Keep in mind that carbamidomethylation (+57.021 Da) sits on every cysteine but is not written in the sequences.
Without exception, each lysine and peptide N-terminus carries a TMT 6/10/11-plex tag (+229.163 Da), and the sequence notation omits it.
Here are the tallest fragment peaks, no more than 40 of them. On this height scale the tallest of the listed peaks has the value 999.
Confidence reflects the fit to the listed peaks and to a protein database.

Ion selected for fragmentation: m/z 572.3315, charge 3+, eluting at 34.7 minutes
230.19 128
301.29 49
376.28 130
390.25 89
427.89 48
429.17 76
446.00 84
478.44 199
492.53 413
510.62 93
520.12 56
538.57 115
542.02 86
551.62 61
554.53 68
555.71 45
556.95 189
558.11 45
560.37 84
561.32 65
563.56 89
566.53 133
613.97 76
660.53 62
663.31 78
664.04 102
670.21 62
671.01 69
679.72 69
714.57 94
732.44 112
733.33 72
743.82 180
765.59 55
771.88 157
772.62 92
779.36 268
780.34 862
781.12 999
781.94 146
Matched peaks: 492.53 [y4(2+)] | 556.95 [y5(2+)] | 566.53 [prec-H2O(3+)] | 376.28 [y1] | 732.44 [b4] | 390.25 [b1] | 663.31 [y7(2+)] | 613.97 [y6(2+)]
Best candidate: CVNESYKK - confident, 99%
Elemental formula: C67[13C]12H130N15[15N]3O21S; Calculated mass: 1713.9692 Da; Explained intensity: 21%; From protein: Palmitoyl-protein thioesterase 1 (Ppt1, O88531); Position in protein: 210-217; Protein's organism: Mus musculus; Stretches of unproven order: S5-K7

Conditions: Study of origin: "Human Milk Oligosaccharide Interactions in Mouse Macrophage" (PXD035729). The sample derives from Mus musculus. The sample: strain: RAW 264.7; material: macrophage cells; extract: streptavidin enrichment of probe-crosslinked proteins. Enzyme used for proteolysis: trypsin. The spectra were recorded with CID fragmentation. MS2 resolution: low (0.5 m/z tolerance).